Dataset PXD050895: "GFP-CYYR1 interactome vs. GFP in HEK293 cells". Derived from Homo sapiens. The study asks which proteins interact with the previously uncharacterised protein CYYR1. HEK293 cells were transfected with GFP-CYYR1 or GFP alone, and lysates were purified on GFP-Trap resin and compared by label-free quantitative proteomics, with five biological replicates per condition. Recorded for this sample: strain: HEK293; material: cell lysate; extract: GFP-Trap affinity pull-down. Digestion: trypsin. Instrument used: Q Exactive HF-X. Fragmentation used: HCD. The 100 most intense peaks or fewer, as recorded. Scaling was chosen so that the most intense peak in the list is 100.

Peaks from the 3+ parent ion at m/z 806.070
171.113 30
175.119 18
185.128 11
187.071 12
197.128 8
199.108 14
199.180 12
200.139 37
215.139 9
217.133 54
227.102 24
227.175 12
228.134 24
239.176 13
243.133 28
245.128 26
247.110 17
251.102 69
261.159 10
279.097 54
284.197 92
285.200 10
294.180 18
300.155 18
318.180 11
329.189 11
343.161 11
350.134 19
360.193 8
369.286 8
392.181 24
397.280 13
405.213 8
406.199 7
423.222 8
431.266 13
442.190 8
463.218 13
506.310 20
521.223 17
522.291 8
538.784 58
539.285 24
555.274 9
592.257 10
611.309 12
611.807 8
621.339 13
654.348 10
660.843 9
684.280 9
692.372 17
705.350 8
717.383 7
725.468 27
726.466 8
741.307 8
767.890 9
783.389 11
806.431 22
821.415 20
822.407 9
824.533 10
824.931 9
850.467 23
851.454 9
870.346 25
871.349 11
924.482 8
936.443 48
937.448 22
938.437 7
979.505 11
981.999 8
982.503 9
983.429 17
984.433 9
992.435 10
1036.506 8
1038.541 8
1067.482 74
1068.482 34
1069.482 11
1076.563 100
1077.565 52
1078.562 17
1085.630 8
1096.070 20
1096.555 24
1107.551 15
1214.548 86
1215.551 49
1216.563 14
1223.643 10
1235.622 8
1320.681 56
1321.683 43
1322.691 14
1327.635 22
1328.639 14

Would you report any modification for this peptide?
No, nothing to report.

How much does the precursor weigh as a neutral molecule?
Neutral mass: 2415.188 Da; formula: (m/z − 1.00728) × 3.

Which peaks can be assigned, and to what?
294.180 (y2 +FK), 423.222 (y3 +E), 522.291 (y4 +V), 850.467 (y7 +SQL), 979.505 (y8 +E), 1076.563 (y9 +P), 538.784 (y9²⁺), 1223.643 (y10 +F), 1320.681 (y11 +P), 660.843 (y11²⁺), 717.383 (y12²⁺ +L), 279.097 (b2 +DY), 392.181 (b3 +L), 521.223 (b4 +E), 684.280 (b5 +Y), 741.307 (b6 +G), 870.346 (b7 +E), 983.429 (b8 +I), 405.213 (y3-H2O), 406.199 (y3-NH3), 251.102 (a2), 300.155 (GEI internal), 350.134 (EYG internal), 442.190 (PESQ internal), 463.218 (LEYG internal), 555.274 (PESQL internal), 654.348 (PESQLV internal), 539.285 (y9²⁺ iso1), 871.349 (b7 iso1), 984.433 (b8 iso1), 1077.565 (y9 iso1), 1078.562 (y9 iso2), 1321.683 (y11 iso1), 1322.691 (y11 iso2)

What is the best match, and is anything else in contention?
DYLEYGEILPFPESQLVEFK
How sure: 0.99

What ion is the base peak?
The peak at m/z 1076.563 belongs to y9, i.e. the last 9 residues (PESQLVEFK), charge 1+.

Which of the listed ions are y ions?
y2, y3, y4, y7, y8, y9, y10, y11 and y12.

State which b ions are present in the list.
b2, b3, b4, b5, b6, b7 and b8.